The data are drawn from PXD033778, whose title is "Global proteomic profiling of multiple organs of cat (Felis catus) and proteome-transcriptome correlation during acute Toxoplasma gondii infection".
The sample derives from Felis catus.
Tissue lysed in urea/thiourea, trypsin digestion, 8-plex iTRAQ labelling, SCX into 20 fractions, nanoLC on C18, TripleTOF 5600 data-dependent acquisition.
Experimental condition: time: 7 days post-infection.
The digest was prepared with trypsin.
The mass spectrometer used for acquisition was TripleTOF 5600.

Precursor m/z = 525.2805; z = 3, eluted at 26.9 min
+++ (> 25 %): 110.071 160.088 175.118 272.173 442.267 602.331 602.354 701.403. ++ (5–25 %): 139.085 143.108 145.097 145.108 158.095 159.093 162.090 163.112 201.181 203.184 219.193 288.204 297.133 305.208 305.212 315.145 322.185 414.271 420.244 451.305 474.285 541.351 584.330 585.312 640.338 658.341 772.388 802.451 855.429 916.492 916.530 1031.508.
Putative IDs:
* (+304.21)-HTDNTVQWLR (prob. 99%)
Monoisotopic mass: 1572.8315 Da; Precursor mass error: -7.5 ppm; Intensity explained: 63%; Backbone bonds with an ion: 9 of 9; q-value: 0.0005; Protein: IQ motif containing GTPase activating protein 2 (IQGAP2, A0ABI7Z515); Taxon: Felis catus; Residues the ladder does not order: none
Peak labels:
110.071,imm H
158.095,y1-NH3
159.093,imm W
175.118,y1
288.204,y2
305.212,cleaved tag
315.145,internal-QW
414.271,a1
442.267,b1
474.285,y3
584.330,y4-H2O
585.312,y4-NH3
602.331,y4
640.338,b3-H2O
658.341,b3
701.403,y5
772.388,b4
802.451,y6
855.429,b5-H2O
916.492,y7
1031.508,y8